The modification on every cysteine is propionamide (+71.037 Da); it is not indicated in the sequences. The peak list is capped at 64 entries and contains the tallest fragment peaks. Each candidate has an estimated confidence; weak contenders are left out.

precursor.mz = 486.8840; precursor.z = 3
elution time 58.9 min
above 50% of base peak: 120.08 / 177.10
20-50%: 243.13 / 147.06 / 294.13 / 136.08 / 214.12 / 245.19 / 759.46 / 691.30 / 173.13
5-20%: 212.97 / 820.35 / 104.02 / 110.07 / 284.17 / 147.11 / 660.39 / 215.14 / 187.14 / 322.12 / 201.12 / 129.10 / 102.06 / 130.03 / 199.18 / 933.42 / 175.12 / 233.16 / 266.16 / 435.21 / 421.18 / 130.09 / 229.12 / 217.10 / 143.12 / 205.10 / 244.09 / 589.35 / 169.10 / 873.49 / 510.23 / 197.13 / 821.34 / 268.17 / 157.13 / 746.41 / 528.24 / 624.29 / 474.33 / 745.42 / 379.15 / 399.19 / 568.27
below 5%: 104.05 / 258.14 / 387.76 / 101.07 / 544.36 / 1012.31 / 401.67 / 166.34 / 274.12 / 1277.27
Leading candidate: GFCFLEYEDHK, confident
PTMs: only the fixed ones; Chemical formula: C67H91N15O20S; Error: +1.1 ppm; Share of listed intensity explained: 44%; Precursor neutral mass: 1457.630 Da; Order not fixed by the main ion series: G1-F2
Peak annotations:
imm. E	102.06
imm. H	110.07
imm. F	120.08
y1-H2O	129.10
y1-NH3	130.09
imm. Y	136.08
y1	147.11
a2	177.10
b2	205.10
y2-H2O	266.16
y2	284.17
b3	379.15
y3	399.19
y6-H2O++	401.67
int. CFL	435.21
y4-H2O	510.23
y4	528.24
y5	691.30
y6	820.35
y7	933.42

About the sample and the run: Sample: Bos taurus. Experimental condition: strain: German Holstein; material: kidney cortex and medulla; medium: total mixed ration, 15% crude protein. Proteins were proteolysed with trypsin. Instrument | Q Exactive HF.